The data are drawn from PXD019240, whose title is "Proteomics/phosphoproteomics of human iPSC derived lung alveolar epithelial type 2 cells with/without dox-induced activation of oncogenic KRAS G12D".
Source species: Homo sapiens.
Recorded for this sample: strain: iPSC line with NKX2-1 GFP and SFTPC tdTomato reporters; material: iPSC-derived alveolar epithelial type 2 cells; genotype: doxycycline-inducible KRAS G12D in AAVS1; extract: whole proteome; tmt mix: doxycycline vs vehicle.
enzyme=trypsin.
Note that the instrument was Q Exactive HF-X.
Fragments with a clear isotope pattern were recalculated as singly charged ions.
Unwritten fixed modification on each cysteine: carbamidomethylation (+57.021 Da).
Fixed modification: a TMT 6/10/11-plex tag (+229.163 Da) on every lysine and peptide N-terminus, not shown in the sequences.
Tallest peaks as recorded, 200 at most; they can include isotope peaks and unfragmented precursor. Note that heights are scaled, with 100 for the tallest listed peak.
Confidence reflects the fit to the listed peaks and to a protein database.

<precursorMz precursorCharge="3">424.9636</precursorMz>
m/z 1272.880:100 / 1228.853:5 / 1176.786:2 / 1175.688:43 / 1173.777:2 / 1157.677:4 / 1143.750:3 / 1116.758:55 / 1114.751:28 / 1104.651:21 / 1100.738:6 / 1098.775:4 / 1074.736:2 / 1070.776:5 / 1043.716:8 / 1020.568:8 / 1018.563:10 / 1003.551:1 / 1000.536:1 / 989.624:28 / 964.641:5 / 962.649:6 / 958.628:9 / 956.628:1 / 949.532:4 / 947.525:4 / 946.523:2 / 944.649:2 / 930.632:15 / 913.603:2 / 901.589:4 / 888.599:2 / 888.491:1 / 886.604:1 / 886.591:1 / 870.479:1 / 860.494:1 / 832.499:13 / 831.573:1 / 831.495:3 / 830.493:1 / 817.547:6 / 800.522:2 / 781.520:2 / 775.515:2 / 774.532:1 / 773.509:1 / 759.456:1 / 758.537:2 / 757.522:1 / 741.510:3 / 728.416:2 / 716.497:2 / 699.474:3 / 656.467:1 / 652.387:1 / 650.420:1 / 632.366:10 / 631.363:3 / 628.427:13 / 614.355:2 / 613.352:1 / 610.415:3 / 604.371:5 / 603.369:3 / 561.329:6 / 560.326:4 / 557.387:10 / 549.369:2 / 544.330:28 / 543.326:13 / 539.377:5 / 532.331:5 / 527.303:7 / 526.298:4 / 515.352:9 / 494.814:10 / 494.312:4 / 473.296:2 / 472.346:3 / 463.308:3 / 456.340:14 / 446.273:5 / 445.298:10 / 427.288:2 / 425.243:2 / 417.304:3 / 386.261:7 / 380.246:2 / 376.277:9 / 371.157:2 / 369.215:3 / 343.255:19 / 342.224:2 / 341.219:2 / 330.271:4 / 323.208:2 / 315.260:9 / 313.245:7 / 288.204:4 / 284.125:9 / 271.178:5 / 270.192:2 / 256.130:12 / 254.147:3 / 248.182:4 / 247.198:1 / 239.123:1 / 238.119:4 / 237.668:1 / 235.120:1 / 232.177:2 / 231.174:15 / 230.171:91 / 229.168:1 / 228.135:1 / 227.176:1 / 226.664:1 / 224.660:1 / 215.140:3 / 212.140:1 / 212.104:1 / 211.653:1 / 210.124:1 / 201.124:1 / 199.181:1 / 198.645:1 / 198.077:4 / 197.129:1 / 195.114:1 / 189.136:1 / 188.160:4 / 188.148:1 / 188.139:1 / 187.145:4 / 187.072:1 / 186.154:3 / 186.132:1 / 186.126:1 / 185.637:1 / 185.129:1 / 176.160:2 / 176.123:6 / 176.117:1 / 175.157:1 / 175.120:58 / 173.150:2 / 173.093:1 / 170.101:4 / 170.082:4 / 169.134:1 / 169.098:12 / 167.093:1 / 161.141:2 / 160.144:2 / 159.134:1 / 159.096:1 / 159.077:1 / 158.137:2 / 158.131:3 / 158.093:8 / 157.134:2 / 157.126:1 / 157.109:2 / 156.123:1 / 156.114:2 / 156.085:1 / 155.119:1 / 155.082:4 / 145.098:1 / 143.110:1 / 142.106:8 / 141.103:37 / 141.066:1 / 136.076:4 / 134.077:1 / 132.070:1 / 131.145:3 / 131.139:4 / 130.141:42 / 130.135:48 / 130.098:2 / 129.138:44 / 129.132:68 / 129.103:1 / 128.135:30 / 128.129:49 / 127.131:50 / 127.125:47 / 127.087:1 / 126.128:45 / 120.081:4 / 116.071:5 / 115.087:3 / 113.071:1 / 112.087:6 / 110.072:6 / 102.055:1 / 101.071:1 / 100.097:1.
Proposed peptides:
1) ILTALKR (99%)
Formula: C53[13C]8H111N13[15N]2O13 | Theoretical neutral mass: 1271.8695 Da | Mass error: -0.4 ppm | Matched intensity: 55% | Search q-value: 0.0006 | Protein: RalA-binding protein 1 (RALBP1, Q15311) | Observed mass: 1271.869 Da
Peak assignments:
  175.120 y1+ +R
  716.497 y4+ +ALK
  817.547 y5+ +T
  930.632 y6+ +L
  343.255 b1+ +I
  456.340 b2+ +L
  557.387 b3+ +T
  628.427 b4+ +A
  741.510 b5+ +L
  1098.775 b6+ +K
  157.109 y1-H2O+
  158.093 y1-NH3+
  515.352 y2-NH3+
  699.474 y4-NH3+
  800.522 y5-NH3+
  913.603 y6-NH3+
  539.377 b3-H2O+
  610.415 b4-H2O+
  315.260 a1+
  1070.776 a6+
  1272.880 parent+
  112.087 R-NH3 immonium
  230.171 cleaved tag
  126.128 reporter ion
  127.125 reporter ion
  127.131 reporter ion
  128.129 reporter ion
  128.135 reporter ion
  129.132 reporter ion
  129.138 reporter ion
  130.135 reporter ion
  130.141 reporter ion
  131.139 reporter ion
  131.145 reporter ion
  176.123 y1+ M+1
  231.174 cleaved tag M+1
  232.177 cleaved tag M+2